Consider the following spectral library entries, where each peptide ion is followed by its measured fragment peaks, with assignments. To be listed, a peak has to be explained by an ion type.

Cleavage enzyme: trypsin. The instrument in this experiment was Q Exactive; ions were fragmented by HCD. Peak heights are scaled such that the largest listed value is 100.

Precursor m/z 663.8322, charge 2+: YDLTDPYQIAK
129.102 14 y1-H2O
130.086 7 y1-NH3
136.076 100 imm Y
147.113 11 y1
187.144 6 internal LT-CO
197.128 5 internal LT-H2O
201.123 8 y2-NH3
215.139 7 internal LT
218.150 7 y2
233.128 4 internal PY-CO
251.102 23 a2
261.124 7 internal PY
279.097 38 b2
331.233 6 y3
389.182 30 internal PYQ
459.293 6 y4
502.263 7 internal PYQI
504.207 6 internal DPYQ
573.301 4 y10-H2O²⁺
719.410 41 y6
834.436 9 y7
935.482 11 y8
1048.563 6 y9
Match confidence: confident, 99%

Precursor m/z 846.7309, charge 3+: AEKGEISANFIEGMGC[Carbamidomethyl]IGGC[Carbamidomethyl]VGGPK
120.081 46 imm F
129.102 24 y1-H2O
226.155 9 y2-H2O
244.165 15 y2
300.156 9 internal GEI
301.188 17 y3
358.209 34 y4
457.276 12 y5
617.305 9 y6
628.334 17 b6
674.328 24 y7
731.351 100 y8
844.435 34 y9
900.447 18 b9
1004.467 19 y10
1047.510 20 b10
1061.485 49 y11
1249.550 22 y13
1378.593 13 y14
Match confidence: confident, 98%

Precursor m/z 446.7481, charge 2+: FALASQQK
120.081 100 imm F
129.102 55 y1-H2O
130.087 16 y1-NH3
147.113 21 y1
157.133 7 internal AL-CO
185.129 8 internal AL
191.118 27 a2
219.113 17 b2
257.162 6 y2-H2O
258.145 7 y2-NH3
275.171 6 y2
490.261 13 b5
561.301 17 y5
674.384 16 y6
Match confidence: confident, 99%